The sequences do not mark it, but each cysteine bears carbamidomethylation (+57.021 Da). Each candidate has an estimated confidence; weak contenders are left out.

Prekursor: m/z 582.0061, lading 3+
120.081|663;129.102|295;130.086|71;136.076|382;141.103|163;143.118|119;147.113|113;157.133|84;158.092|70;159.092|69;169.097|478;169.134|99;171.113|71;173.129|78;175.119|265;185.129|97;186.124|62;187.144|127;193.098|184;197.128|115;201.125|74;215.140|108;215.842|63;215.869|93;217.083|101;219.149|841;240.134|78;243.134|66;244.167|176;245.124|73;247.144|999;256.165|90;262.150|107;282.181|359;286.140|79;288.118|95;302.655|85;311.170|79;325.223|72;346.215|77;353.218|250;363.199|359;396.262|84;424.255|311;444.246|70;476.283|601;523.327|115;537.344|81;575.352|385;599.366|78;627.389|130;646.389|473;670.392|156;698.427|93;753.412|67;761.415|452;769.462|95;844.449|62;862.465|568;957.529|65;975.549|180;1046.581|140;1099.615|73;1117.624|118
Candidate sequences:
1. VFVPALAALTDAVLTSR (confidence 99%)
Mods: none; Matched intensity: 79%; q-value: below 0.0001; Organism: Echinococcus multilocularis; Precursor neutral mass: 1742.996 Da
Fragment assignments:
175.119 → y1
262.150 → y2
363.199 → y3
476.283 → y4
575.352 → y5
646.389 → y6
761.415 → y7
862.465 → y8
975.549 → y9
1046.581 → y10
1117.624 → y11
247.144 → b2
346.215 → b3
627.389 → b6
698.427 → b7
769.462 → b8
158.092 → y1-NH3
245.124 → y2-NH3
844.449 → y8-H2O
957.529 → y9-H2O
1099.615 → y11-H2O
219.149 → a2
141.103 → internal PA-CO
143.118 → internal AV-CO
157.133 → internal AL-CO
169.097 → internal PA
169.134 → internal VP-CO
171.113 → internal AV
185.129 → internal AL
187.144 → internal LT-CO
197.128 → internal VP
215.140 → internal LT
217.083 → internal TD
256.165 → internal ALA
282.181 → internal PAL
286.140 → internal DAV
288.118 → internal TDA
353.218 → internal PALA
424.255 → internal PALAA
537.344 → internal PALAAL
120.081 → Imm-F

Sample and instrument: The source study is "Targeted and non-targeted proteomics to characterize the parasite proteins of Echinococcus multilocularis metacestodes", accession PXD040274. The sample under study is from Echinococcus multilocularis. Experimental condition: material: metacestode vesicle tissue; method: nanoLC C18, Q Exactive, data-dependent label-free. Peptides were produced with trypsin as the protease. Fragmentation technique: HCD.